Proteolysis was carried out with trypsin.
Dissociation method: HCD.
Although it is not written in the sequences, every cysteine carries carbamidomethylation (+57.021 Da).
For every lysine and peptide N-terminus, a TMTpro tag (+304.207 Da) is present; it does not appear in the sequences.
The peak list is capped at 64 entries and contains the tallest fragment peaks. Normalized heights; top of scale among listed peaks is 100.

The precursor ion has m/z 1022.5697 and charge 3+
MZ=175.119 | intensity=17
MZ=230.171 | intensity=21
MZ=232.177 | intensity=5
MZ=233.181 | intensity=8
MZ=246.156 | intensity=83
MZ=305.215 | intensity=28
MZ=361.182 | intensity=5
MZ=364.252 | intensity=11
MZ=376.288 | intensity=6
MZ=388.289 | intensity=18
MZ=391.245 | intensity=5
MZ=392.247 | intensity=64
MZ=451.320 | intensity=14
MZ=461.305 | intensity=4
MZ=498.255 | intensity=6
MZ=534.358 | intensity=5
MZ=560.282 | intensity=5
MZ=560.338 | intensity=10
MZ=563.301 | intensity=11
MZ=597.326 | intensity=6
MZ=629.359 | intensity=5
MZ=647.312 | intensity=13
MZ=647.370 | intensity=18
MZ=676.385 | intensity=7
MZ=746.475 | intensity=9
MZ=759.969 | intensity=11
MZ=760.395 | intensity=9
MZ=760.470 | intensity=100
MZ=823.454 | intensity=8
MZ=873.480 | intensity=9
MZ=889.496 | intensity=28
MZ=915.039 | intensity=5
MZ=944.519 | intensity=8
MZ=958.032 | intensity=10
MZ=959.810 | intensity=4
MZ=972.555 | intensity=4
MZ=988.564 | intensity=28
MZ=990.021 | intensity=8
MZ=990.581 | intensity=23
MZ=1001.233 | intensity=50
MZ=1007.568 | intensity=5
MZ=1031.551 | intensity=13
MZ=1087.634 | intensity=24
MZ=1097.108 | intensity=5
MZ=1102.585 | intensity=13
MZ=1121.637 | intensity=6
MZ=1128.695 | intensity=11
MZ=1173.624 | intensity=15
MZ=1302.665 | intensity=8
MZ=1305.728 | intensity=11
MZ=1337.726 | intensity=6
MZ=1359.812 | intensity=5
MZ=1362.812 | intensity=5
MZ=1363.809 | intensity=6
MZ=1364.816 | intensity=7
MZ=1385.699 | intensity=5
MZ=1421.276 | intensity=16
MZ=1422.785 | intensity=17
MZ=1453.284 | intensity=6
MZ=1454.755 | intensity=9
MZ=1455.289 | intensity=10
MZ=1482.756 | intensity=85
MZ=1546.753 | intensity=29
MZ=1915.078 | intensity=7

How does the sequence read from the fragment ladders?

A precursor at m/z 1022.5697 with charge 3+ means a neutral mass of 3064.687 Da.

y series, C-terminal residue first, counted from water plus a proton (19.018):
y1 175.119: +156.101 = R
y2 246.156: +71.037 = A
y3 361.182: +115.026 = D
y5 560.282: +199.100 = possibly A + Q
y6 647.312: +87.030 = S
y7 760.395: +113.083 = L/I
y8 873.480: +113.085 = L/I
y9 944.519: +71.039 = A
y10 1031.551: +87.032 = S
y11 1102.585: +71.034 = A
y12 1173.624: +71.039 = A
y13 1302.665: +129.041 = E
y15 1546.753: +244.088 = possibly D + E, or M(+15.99) + P
Last y -> MH+ (whole peptide): 1518.94 = a stretch of undetermined residues

The b series goes from the N-terminus, and its starting value is a proton (1.007):
b1 392.247: +391.240 = S with the terminal +304.21
b3 560.338: +168.091 = possibly A + P
b4 647.370: +87.032 = S
b6 889.496: +242.126 = possibly E + L/I
b7 988.564: +99.068 = V
b8 1087.634: +99.070 = V

Across the two ladders, b 1087.634 to the complement of y 1546.753: 432.31 = K(+304.21)

These singly charged ions give only part of the sequence: S[168.091 Da]S[242.126 Da]VVK[244.088 Da]EAASALLS[199.100 Da]DAR. Any L could be I.

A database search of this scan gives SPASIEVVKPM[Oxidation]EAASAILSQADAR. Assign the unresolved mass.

- PA: calculated 168.090, observed 168.091
- IE: calculated 242.127, observed 242.126
- PM[Oxidation]: calculated 244.088, observed 244.088
- QA: calculated 199.096, observed 199.100
The peptide's calculated mass is 3064.672 Da.

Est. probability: 0.99
Fragment ions: y1 175.119, y2 246.156, tag ion 305.215, y3 361.182, a1 364.252, b1 392.247, a2 461.305, int. PASIE 498.255, y5 560.282, b3 560.338, int. PASIEV 597.326, b4-18 629.359, y6 647.312, b4 647.370, y7 760.395, b9^2 760.470, y8 873.480, b6 889.496, y9 944.519, b7 988.564, parent-64^3 1001.233, y10 1031.551, b8 1087.634, b16^2 1097.108, y11 1102.585, y12 1173.624, y13 1302.665, y23-64^2 1305.728, y23^2 1337.726, y14-64 1385.699, y15-64 1482.756, y15 1546.753